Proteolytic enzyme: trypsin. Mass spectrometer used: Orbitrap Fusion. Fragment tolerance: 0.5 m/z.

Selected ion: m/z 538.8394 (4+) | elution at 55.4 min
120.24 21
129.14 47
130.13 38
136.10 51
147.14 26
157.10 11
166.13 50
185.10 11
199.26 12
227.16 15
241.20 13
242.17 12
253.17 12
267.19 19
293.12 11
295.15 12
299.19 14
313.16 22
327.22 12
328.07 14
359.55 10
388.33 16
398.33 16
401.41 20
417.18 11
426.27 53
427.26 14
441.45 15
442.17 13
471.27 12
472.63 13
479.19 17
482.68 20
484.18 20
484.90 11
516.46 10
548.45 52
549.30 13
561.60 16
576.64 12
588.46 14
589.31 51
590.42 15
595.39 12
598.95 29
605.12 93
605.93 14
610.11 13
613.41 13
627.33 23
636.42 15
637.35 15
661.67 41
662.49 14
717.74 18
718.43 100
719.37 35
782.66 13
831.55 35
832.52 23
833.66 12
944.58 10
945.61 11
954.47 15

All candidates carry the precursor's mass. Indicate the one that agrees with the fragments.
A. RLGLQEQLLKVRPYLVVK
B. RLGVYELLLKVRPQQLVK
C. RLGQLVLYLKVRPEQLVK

Choice B (RLGVYELLLKVRPQQLVK).

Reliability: 0.99
Labelled peaks:
129.14  a1 or y1-H2O
136.10  immonium Y
147.14  y1
253.17  b2-NH3
327.22  b3
398.33  a4
426.27  b4
427.26  b4 M+1
548.45  y9²⁺
589.31  b5
590.42  b5 M+1
605.12  y10²⁺
661.67  y11²⁺
718.43  b6
719.37  b6 M+1
782.66  y13²⁺
831.55  b7
832.52  b7 M+1
944.58  b8